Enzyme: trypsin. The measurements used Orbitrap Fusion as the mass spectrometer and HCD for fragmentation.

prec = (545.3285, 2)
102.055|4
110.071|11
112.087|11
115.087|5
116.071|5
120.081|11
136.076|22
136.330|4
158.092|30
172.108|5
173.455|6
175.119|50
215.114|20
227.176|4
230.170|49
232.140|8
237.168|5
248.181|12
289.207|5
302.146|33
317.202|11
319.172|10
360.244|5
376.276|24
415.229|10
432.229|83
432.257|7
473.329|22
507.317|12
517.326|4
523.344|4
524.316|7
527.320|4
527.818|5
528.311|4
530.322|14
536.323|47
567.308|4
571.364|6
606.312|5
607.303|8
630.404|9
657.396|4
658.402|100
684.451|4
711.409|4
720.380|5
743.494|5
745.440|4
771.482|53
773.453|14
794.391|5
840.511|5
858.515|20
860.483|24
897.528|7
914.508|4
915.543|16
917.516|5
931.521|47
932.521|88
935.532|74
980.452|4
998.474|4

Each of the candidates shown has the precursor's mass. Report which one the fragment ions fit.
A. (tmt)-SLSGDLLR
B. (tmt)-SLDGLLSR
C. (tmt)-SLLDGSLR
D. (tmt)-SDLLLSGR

D ((tmt)-SDLLLSGR). The counts of b and y ions that match are 5 for A, 4 for B, 6 for C and 11 for D.

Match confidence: high, 99%
Fragment annotation:
175.119	y1
232.140	y2
319.172	y3
432.257	y4
773.453	y7
317.202	b1
432.229	b2
658.402	b4
771.482	b5
858.515	b6
915.543	b7
158.092	y1-17
215.114	y2-17
302.146	y3-17
415.229	y4-17
528.311	y5-17
840.511	b6-18
897.528	b7-18
289.207	a1
630.404	a4
536.323	precursor-18^2
227.176	internal LL
112.087	immonium R-17
230.170	whole tag